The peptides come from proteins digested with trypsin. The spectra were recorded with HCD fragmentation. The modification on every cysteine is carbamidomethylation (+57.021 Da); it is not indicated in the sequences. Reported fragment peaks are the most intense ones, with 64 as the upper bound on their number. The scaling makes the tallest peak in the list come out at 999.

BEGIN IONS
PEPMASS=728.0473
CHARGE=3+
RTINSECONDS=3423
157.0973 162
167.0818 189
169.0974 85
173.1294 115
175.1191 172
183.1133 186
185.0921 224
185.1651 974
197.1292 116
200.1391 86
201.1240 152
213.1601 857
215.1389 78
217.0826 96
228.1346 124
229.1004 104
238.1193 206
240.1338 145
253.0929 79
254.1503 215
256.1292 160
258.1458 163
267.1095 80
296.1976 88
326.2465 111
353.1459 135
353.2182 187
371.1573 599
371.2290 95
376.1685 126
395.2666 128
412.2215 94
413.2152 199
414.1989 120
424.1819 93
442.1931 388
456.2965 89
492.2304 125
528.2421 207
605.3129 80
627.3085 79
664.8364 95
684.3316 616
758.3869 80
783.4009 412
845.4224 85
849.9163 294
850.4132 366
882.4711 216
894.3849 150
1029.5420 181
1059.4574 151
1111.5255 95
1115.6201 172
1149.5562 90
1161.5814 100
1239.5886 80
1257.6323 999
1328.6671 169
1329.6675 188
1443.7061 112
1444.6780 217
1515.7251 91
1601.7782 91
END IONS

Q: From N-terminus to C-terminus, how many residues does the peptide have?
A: 21 amino acid residues.

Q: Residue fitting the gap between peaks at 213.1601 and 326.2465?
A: The residue mass of leucine or isoleucine (L/I) is 113.0841, which matches the gap of 113.0864.

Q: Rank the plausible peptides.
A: VIISAPSADAPMFVVGVN(+0.98)HEK
Certainty: 98%

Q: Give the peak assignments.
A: 413.22: y3 +HEK | 528.24: y4 +N(+0.98) | 627.31: y5 +V | 684.33: y6 +G | 783.40: y7 +V | 882.47: y8 +V | 1029.54: y9 +F | 1257.63: y11 +PM | 1328.67: y12 +A | 664.84: y12(2+) | 1443.71: y13 +D | 1601.78: y15 +SA | 849.92: y16(2+) +P | 213.16: b2 +VI | 326.25: b3 +I | 258.15: y2-H2O | 395.27: b4-H2O | 185.17: a2 | 157.10: int. VG | 167.08: int. PS-H2O | 169.10: int. AP | 173.13: int. IS-CO | 183.11: int. IS-H2O | 185.09: int. PS | 201.12: int. IS | 229.10: int. PM | 238.12: int. SAP-H2O | 253.09: int. N(+0.98)H | 256.13: int. SAP | 267.11: int. HE | 371.16: int. PSAD | 376.17: int. PMF | 442.19: int. PSADA | 850.41: y16(2+)+i | 1329.67: y12+i

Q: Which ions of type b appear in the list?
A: b2 and b3.

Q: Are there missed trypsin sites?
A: Zero.